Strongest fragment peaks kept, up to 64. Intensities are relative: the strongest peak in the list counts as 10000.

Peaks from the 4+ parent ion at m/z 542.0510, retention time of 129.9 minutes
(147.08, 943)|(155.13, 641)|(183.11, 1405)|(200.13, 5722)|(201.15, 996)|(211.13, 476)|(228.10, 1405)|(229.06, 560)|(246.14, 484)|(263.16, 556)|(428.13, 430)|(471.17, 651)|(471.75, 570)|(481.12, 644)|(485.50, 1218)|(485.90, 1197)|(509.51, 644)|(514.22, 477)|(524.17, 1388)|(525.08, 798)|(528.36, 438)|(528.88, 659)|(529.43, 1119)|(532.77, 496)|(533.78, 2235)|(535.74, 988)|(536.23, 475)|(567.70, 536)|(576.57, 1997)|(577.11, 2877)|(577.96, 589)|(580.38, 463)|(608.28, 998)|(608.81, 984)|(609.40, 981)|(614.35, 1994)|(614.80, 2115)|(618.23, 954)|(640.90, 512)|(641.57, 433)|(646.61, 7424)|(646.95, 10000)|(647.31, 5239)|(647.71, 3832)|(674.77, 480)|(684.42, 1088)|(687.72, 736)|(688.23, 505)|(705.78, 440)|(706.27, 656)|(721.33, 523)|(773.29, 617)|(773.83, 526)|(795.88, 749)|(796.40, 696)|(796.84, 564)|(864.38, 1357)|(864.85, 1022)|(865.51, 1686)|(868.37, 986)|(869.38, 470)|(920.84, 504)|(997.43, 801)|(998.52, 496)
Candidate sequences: {"NLPLHELITHEFINTFVK": "near certain, 99%"}
Molecular formula: C102H157N25O27
Precursor error: +3.1 ppm
Backbone bonds with an ion: 14 of 17
Neutral mass: 2164.175 Da
Order taken from the database: E6-L7, N14-F16
Fragment annotation: 147.08 y1, 246.14 y2, 608.28 y5, 721.33 y6, 868.37 y7, 997.43 y8, 567.70 y9^2, 618.23 y10^2, 674.77 y11^2, 795.88 y13^2, 864.38 y14^2, 614.35 y15^3, 646.95 y16^3, 684.42 y17^3, 228.10 b2, 211.13 b2-NH3, 200.13 a2, 869.38 y7+i, 998.52 y8+i

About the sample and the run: Sample organism: Mus musculus. Protein cleavage by trypsin. Instrument: Orbitrap Fusion Lumos, HCD. Expect fragment mass errors of up to 0.5 m/z.